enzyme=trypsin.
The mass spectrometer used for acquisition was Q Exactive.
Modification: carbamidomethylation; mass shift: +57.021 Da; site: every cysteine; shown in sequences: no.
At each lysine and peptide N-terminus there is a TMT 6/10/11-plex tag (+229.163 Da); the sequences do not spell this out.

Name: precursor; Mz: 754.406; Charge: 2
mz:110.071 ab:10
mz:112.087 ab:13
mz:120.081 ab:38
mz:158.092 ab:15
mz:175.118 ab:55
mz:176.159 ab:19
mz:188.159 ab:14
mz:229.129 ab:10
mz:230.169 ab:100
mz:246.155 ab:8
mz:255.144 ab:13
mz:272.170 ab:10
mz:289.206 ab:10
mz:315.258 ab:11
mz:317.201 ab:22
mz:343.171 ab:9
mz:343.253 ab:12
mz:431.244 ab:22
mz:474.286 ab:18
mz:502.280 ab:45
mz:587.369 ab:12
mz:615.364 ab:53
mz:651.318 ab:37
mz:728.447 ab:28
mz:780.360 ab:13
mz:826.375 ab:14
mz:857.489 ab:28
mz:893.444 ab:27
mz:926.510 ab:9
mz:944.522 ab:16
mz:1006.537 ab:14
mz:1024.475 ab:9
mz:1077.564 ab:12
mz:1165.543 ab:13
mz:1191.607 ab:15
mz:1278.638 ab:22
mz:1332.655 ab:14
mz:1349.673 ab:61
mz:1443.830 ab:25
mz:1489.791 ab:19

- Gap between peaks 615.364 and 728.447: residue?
  Gap: 113.083 | Match: leucine or isoleucine (L/I) | Residue mass: 113.084

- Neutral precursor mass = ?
  1506.797 Da, calculated as (m/z − 1.00728) × 2.

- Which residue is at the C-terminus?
  That is arginine (R).

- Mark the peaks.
  112.087 [imm. R-17]; 120.081 [imm. F]; 158.092 [y1-17]; 175.118 [y1]; 229.129 [y2-17]; 230.169 [whole tag]; 246.155 [y2]; 289.206 [a1]; 317.201 [b1]; 343.171 [y3-17]; 431.244 [b2]; 474.286 [a3]; 502.280 [b3]; 587.369 [a4]; 615.364 [b4]; 651.318 [y6]; 728.447 [b5]; 780.360 [y7]; 857.489 [b6]; 893.444 [y8]; 926.510 [b7-18]; 944.522 [b7]; 1077.564 [y10]; 1191.607 [y11]

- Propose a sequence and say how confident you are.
  1. SNAILESFGNAR (prob. 99%)

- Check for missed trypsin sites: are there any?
  Missed cleavages: none.

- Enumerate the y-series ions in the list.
  y1, y2, y6, y7, y8, y10 and y11.

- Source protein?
  Uncharacterized protein (NEMVEDRAFT_v1g91061, A7RRW9), residues 141 to 152.